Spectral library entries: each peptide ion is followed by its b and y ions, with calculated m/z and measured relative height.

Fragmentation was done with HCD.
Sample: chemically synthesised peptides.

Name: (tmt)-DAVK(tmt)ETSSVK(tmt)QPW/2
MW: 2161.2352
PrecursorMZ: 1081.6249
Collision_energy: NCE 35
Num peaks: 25
205.10 70 y_1
302.15 200 y_2
345.20 200 b_1
416.23 160 b_2
515.30 160 b_3
638.86 20 b_8 2+
787.47 190 y_4
824.48 50 y_10 2+
867.02 659 b_10 2+
872.56 170 b_4
886.53 60 y_5
909.53 370 y_12 2+
931.05 999 b_11 2+
973.57 50 y_6
979.58 20 b_12 2+
1001.60 150 b_5
1060.60 80 y_7
1102.65 60 b_6
1161.65 80 y_8
1189.68 60 b_7
1276.71 90 b_8
1290.69 40 y_9
1375.78 70 b_9
1647.95 30 y_10
1733.04 30 b_10

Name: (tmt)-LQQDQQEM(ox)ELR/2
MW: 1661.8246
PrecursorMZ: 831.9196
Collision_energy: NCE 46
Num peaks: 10
175.12 999 y_1
288.20 849 y_2
343.25 749 b_1
417.25 140 y_3
471.31 639 b_2
599.37 300 b_3
714.40 869 b_4
842.46 340 b_5
970.52 180 b_6
1099.56 70 b_7

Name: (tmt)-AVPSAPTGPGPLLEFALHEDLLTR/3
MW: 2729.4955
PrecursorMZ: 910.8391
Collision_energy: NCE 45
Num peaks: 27
175.12 170 y_1
276.17 50 y_2
301.21 679 b_1
389.25 40 y_3
400.28 999 b_2
442.24 50 y_7 2+
497.33 30 b_3
502.33 470 y_4
584.36 360 b_4
617.36 150 y_5
655.40 709 b_5
746.40 150 y_6
752.45 10 b_6
853.50 100 b_7
883.46 180 y_7
910.52 220 b_8
996.55 120 y_8
1064.59 100 b_10
1067.58 140 y_9
1214.65 170 y_10
1215.66 70 y_23 2+
1343.70 140 y_11
1456.78 80 y_12
1569.86 20 y_13
1666.92 30 y_14
1723.94 20 y_15
1820.99 20 y_16

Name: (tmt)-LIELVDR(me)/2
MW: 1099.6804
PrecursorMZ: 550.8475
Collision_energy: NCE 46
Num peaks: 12
189.13 999 y_1
304.16 60 y_2
343.25 320 b_1
403.23 20 y_3
456.34 180 b_2
516.31 100 y_4
585.38 470 b_3
645.36 40 y_5
698.46 110 b_4
758.44 60 y_6
797.53 20 b_5
912.56 20 b_6

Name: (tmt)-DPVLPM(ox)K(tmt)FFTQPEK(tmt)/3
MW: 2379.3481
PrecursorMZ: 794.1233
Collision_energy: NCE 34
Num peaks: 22
301.69 30 y_3 2+
345.20 999 b_1
376.28 200 y_1
442.25 40 b_2
505.32 30 y_2
541.32 150 b_3
602.37 559 y_3
628.38 70 b_7 2+
654.40 350 b_4
701.91 100 b_8 2+
730.43 110 y_4
741.94 60 y_8 2+
775.45 90 b_9 2+
825.97 50 b_10 2+
831.48 130 y_5
863.98 180 y_10 2+
890.00 80 b_11 2+
920.53 20 y_11 2+
978.55 70 y_6
1003.05 30 b_13 2+
1018.59 160 y_13 2+
1125.61 40 y_7

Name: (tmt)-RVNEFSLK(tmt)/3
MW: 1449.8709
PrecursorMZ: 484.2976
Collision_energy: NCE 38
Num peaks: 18
193.64 80 b_1 2+
300.19 529 b_3 2+
364.72 260 b_4 2+
376.28 999 y_1
386.27 60 b_1
438.25 90 b_5 2+
481.77 190 b_6 2+
489.36 400 y_2
538.31 30 b_7 2+
576.39 589 y_3
599.38 60 b_3
723.46 200 y_4
728.43 110 b_4
852.50 30 y_5
875.49 40 b_5
962.53 60 b_6
966.55 40 y_6
1075.61 30 b_7

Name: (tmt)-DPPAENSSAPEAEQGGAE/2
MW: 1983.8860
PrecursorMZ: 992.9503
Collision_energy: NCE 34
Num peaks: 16
148.06 180 y_1
219.10 100 y_2
333.14 120 y_4
345.20 909 b_1
442.25 120 b_2
461.20 130 y_5
610.34 180 b_4
739.38 290 b_5
853.43 200 b_6
887.37 260 y_9
940.46 200 b_7
1027.49 529 b_8
1098.53 999 b_9
1324.62 200 b_11
1395.66 80 b_12
1524.70 140 b_13

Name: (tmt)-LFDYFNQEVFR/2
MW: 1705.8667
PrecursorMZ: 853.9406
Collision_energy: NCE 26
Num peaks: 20
175.12 180 y_1
322.19 50 y_2
343.25 420 b_1
421.26 170 y_3
490.32 180 b_2
550.30 30 y_4
605.35 999 b_3
678.36 30 y_5
768.41 110 b_4
792.40 70 y_6
915.48 100 b_5
939.47 90 y_7
1029.52 70 b_6
1102.53 769 y_8
1157.58 40 b_7
1217.56 130 y_9
1286.63 160 b_8
1364.63 310 y_10
1385.69 110 b_9
1532.76 80 b_10

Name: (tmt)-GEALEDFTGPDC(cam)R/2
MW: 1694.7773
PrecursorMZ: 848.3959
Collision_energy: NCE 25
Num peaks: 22
175.12 50 y_1
287.19 30 b_1
335.15 999 y_2
416.23 110 b_2
487.27 60 b_3
547.23 20 y_4
600.36 70 b_4
604.25 50 y_5
705.30 30 y_6
729.40 100 b_5
844.42 490 b_6
852.37 400 y_7
967.39 70 y_8
991.49 80 b_7
1092.54 100 b_8
1096.44 50 y_9
1149.56 70 b_9
1209.52 40 y_10
1280.56 60 y_11
1361.64 500 b_11
1409.60 20 y_12
1521.67 30 b_12

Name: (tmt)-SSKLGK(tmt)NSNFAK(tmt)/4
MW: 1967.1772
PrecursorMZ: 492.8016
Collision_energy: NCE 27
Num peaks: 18
297.69 143 y_3 2+
376.28 571 y_1
391.92 48 b_7 3+
420.93 95 b_8 3+
447.31 999 y_2
458.94 95 b_9 3+
507.96 143 b_10 3+
530.35 238 b_6 2+
532.33 333 b_3
587.37 238 b_7 2+
594.38 428 y_3
630.89 95 b_8 2+
633.88 95 y_7 2+
645.41 95 b_4
662.39 238 y_8 2+
687.91 285 b_9 2+
708.42 143 y_4
718.93 95 y_9 2+

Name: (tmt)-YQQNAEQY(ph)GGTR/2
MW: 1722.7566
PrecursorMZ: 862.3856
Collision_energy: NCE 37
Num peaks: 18
175.12 779 y_1
276.17 160 y_2
333.19 120 y_3
390.21 240 y_4
393.23 999 b_1
521.29 769 b_2
633.24 140 y_5
649.35 430 b_3
761.30 180 y_6
763.39 470 b_4
834.43 380 b_5
890.34 60 y_7
961.38 250 y_8
963.47 430 b_6
1075.42 190 y_9
1091.53 190 b_7
1448.60 40 b_10
1549.65 160 b_11

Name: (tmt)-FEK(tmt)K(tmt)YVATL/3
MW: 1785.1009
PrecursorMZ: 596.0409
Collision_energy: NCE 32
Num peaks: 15
132.10 307 y_1
233.15 999 y_2
304.19 154 y_3
377.24 461 b_1
432.27 307 b_3 2+
462.29 845 y_6 2+
506.28 538 b_2
610.90 384 b_4 2+
640.92 922 y_7 2+
692.43 461 b_5 2+
705.44 615 y_8 2+
741.97 692 b_6 2+
777.49 692 b_7 2+
828.01 231 b_8 2+
923.58 154 y_6

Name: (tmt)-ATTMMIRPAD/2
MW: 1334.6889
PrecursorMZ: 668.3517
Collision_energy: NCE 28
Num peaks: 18
205.08 10 y_2
301.21 270 b_1
302.13 380 y_3
402.26 80 b_2
458.24 60 y_4
503.30 90 b_3
517.79 999 b_7 2+
566.31 30 b_8 2+
571.32 40 y_5
601.83 569 b_9 2+
634.34 170 b_4
702.36 60 y_6
765.38 210 b_5
833.40 60 y_7
878.47 110 b_6
934.45 70 y_8
1034.57 20 b_7
1035.50 150 y_9

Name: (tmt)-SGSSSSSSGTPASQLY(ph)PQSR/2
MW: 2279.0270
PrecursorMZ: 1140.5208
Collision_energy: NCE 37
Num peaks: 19
175.12 320 y_1
262.15 210 y_2
317.20 280 b_1
374.22 180 b_2
461.26 290 b_3
487.26 999 y_4
548.29 280 b_4
635.32 340 b_5
722.35 200 b_6
730.29 190 y_5
809.38 200 b_7
843.38 160 y_6
896.42 190 b_8
953.44 250 b_9
1054.48 679 b_10
1222.57 130 b_12
1226.56 539 y_10
1437.67 220 b_14
1550.75 180 b_15